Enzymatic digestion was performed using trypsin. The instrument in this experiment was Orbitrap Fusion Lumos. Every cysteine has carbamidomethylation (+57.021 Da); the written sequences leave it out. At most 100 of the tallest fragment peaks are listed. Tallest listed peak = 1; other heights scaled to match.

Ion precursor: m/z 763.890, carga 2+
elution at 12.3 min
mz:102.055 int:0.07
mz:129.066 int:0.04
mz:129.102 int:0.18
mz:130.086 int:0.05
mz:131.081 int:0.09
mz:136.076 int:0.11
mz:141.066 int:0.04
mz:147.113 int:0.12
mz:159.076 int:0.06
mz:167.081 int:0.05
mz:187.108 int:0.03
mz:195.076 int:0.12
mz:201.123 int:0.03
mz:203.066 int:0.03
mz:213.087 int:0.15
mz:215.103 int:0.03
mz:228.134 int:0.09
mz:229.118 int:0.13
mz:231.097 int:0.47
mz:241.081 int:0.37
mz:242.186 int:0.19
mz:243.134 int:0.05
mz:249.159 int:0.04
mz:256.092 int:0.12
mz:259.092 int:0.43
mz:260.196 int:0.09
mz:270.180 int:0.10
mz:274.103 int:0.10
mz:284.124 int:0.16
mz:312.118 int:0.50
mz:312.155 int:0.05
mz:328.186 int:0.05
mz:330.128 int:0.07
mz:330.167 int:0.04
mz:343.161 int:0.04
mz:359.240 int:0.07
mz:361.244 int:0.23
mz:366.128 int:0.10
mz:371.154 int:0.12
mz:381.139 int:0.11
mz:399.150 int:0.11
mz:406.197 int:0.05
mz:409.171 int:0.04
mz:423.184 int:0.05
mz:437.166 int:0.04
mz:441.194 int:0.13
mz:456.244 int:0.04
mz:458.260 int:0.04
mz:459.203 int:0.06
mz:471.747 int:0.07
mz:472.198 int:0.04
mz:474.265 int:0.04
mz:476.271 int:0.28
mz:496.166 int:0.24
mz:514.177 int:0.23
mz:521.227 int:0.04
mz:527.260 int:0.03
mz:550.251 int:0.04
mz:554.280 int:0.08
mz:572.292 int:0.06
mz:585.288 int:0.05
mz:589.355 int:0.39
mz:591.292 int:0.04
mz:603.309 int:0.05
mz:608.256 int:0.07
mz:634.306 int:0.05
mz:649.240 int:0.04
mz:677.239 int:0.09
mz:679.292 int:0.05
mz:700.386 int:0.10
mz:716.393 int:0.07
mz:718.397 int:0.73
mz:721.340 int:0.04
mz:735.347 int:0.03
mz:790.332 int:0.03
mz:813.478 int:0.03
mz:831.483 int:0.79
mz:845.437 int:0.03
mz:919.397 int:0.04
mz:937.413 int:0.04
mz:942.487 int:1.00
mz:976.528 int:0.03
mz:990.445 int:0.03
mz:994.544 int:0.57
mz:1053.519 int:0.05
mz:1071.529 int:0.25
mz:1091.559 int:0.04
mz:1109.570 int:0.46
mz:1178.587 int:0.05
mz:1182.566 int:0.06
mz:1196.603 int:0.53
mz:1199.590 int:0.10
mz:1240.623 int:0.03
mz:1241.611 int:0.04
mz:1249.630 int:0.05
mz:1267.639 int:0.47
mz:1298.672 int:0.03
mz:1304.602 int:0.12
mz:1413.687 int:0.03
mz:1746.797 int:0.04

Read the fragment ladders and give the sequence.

Since the precursor at m/z 763.890 has charge 2+, its neutral mass is 1525.765 Da.

Take water plus a proton (19.018) as the start and read the y series from the C-terminus:
y? 359.240: +340.222 = an open gap
y? 474.265: +115.025 = D
y? 603.309: +129.044 = E
y? 716.393: +113.084 = L/I
y? 845.437: +129.044 = E
y? 942.487: +97.050 = P
y? 1071.529: +129.042 = E
y? 1199.590: +128.061 = Q
y? 1413.687: +214.097 = maybe D + V; order not shown
From the last y ion up to MH+: 113.09 = L/I

Starting from a proton (1.007), the b series reads from the N-terminus:
b2 229.118: +228.111 = maybe D + L/I, or E + V, or M + P; order not shown
b3 328.186: +99.068 = V
b4 456.244: +128.058 = Q
b5 585.288: +129.044 = E
b? 1053.519: +468.231 = an open gap

b 229.118 plus y 1413.687 differs from the neutral mass plus two protons by 115.02 = D

These steps get as far as LDVQEPELED(340.222 Da), leaving the gaps open. L is written for L/I.

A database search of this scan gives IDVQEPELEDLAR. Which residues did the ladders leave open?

340.222 Da is LAR, whose residues add up to 340.222.
The whole peptide comes to 1525.762 Da, against 1525.765 measured.

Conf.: very strong, 99%
What each peak is:
* 942.487 = y8
* 1071.529 = y9
* 229.118 = b2
* 1199.590 = y10
* 102.055 = imm E
* 716.393 = y6
* 471.747 = y8²⁺
* 359.240 = y3
* 1182.566 = y10-NH3
* 328.186 = b3
* 1053.519 = b9
* 585.288 = b5
* 603.309 = y5
* 474.265 = y4
* 591.292 = y10-H2O²⁺
* 456.244 = b4
* 845.437 = y7
* 527.260 = y9-H2O²⁺
* 1413.687 = y12
* 201.123 = a2